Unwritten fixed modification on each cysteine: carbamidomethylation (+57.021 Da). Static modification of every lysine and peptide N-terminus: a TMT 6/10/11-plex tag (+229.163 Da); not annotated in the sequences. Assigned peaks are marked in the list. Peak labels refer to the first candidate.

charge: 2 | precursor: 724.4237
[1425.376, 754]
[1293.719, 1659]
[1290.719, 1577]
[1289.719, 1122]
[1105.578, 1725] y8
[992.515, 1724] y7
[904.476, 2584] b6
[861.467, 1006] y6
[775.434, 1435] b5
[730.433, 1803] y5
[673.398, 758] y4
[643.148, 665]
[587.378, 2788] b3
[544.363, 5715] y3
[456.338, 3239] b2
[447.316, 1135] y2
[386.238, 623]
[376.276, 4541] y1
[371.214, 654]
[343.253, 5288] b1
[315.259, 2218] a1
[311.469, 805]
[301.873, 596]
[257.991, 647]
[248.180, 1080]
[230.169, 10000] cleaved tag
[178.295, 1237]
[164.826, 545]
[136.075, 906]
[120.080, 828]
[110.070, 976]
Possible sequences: {"LLMMGEPAK": "high"}
PTMs: only the fixed ones
Intensity explained: 76%
Bond coverage: 8 of 8
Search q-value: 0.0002
From protein: Death domain-containing membrane protein NRADD (Nradd, Q8CJ26)
Protein's organism: Mus musculus

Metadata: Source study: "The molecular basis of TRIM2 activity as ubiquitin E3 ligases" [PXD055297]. Species listed for the study: Homo sapiens and Mus musculus. Experimental condition: method: TMT isobaric labelling, high pH reversed-phase fractionation, nanoLC-MS/MS DDA; fraction: fraction 7. Digestion: trypsin. Ions fragmented via HCD.